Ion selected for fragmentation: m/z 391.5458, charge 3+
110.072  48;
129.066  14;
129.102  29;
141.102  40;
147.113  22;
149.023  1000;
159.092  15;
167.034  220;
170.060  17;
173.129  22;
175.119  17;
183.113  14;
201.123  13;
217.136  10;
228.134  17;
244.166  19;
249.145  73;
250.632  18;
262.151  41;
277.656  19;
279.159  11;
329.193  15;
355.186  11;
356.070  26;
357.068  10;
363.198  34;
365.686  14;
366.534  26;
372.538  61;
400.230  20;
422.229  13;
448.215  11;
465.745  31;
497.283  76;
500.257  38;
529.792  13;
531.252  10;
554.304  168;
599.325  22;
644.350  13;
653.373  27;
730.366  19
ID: K[GG]SLMVHTSR
Match probability: 90%
Modifications: a diglycine remnant of ubiquitin on K1 | Molecular formula: C48H85N17O15S | Calculated monoisotopic mass: 1171.6132 Da | Bonds covered: 8 of 8 | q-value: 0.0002 | Protein match: 60s ribosomal protein l3 (A0A0F7SSD0) | Residues whose order the peaks leave open: none
Peak annotations: H immonium = 110.072, y2 = 262.151, y4 = 500.257, y3 = 363.198, y8^2+ = 465.745, y5 = 599.325, y6 = 730.366, y4^2+ = 250.632, y1 = 175.119, y6^2+ = 365.686, y7^2+ = 422.229

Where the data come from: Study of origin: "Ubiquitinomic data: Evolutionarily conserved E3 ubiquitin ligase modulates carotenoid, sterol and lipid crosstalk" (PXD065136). This one is from Phaffia rhodozyma. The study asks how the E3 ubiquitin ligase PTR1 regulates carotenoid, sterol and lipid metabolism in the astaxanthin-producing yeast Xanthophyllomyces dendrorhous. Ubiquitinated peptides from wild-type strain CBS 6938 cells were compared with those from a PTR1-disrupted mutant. Recorded for this sample: strain: CBS 6938; material: cells; time: 12 h culture; extract: K-ε-GG ubiquitin remnant peptide enrichment. Protease used: trypsin. MS instrument: Q Exactive HF-X | fragmentation: HCD.